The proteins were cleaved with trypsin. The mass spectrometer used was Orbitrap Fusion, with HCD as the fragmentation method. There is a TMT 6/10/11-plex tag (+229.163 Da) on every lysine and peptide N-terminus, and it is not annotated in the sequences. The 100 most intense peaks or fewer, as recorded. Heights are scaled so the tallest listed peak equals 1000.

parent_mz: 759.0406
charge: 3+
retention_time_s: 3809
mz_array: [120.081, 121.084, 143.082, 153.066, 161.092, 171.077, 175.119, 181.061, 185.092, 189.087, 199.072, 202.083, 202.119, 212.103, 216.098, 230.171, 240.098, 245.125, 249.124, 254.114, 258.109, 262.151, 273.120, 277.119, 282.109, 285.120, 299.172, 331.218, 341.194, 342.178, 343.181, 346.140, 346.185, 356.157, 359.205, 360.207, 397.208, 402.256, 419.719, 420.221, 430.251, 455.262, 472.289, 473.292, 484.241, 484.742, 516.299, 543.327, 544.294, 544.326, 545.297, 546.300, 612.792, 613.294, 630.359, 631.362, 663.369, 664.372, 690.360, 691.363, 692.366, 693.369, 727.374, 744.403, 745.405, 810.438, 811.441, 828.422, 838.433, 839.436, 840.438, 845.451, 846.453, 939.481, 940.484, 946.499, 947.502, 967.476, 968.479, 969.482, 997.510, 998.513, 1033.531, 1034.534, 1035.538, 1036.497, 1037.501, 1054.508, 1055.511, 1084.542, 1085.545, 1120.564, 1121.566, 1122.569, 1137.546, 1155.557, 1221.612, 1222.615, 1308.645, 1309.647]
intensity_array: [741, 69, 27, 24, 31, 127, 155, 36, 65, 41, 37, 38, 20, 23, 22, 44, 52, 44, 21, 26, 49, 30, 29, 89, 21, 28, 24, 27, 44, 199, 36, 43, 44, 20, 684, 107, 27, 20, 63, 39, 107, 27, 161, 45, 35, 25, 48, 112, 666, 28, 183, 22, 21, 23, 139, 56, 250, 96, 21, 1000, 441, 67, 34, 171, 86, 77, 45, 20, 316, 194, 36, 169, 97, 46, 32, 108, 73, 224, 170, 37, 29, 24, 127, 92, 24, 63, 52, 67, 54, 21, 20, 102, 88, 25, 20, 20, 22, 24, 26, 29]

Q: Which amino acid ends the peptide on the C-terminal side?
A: R, arginine.

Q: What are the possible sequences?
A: EANFFESTSSTTNSALPSR
Probability correct: 99%
Competing matches: none

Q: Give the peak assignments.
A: 691.36 is b4; 120.08 is imm F; 359.21 is y3; 544.29 is b3; 692.37 is b4 13C; 838.43 is b5; 663.37 is a4; 967.48 is b6; 342.18 is y3-NH3; 839.44 is b5 13C; 545.30 is b3 13C; 744.40 is y7; 968.48 is b6 13C; 845.45 is y8; 472.29 is y4; 175.12 is y1; 630.36 is y6; 1033.53 is y10; 171.08 is int(ST-H2O); 543.33 is y5; 946.50 is y9; 430.25 is b2; 360.21 is y3 13C; 1120.56 is y11; 846.45 is y8 13C; 664.37 is a4 13C; 1034.53 is y10 13C; 277.12 is int(FE); 1121.57 is y11 13C; 745.41 is y7 13C; 810.44 is a5; 947.50 is y9 13C; 121.08 is imm F 13C; 693.37 is b4 13C2; 1054.51 is b7; 185.09 is int(PS); 1036.50 is b7-H2O; 631.36 is y6 13C; 1055.51 is b7 13C; 1037.50 is b7-H2O 13C; 516.30 is a3; 939.48 is a6; 473.29 is y4 13C; 811.44 is a5 13C; 341.19 is y3-H2O; 230.17 is tag ion; 245.13 is y2-NH3; 189.09 is int(ST); 202.08 is int(NS); 969.48 is b6 13C2; 343.18 is y3-NH3 13C; 840.44 is b5 13C2; 727.37 is y7-NH3; 940.48 is a6 13C; 161.09 is int(ST-CO); 262.15 is y2; 273.12 is int(NSA); 1309.65 is y13 13C; 544.33 is y5 13C; 455.26 is y4-NH3; 331.22 is a1; 1308.65 is y13; 1122.57 is y11 13C2; 1035.54 is y10 13C2; 1222.62 is y12 13C; 1221.61 is y12; 546.30 is b3 13C2; 216.10 is int(TN); 249.12 is int(FE-CO); 828.42 is y8-NH3; 1155.56 is b8; 402.26 is a2; 1137.55 is b8-H2O

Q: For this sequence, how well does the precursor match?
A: The error is +1.4 ppm relative to the theoretical m/z of 759.0395.

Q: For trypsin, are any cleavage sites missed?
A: None.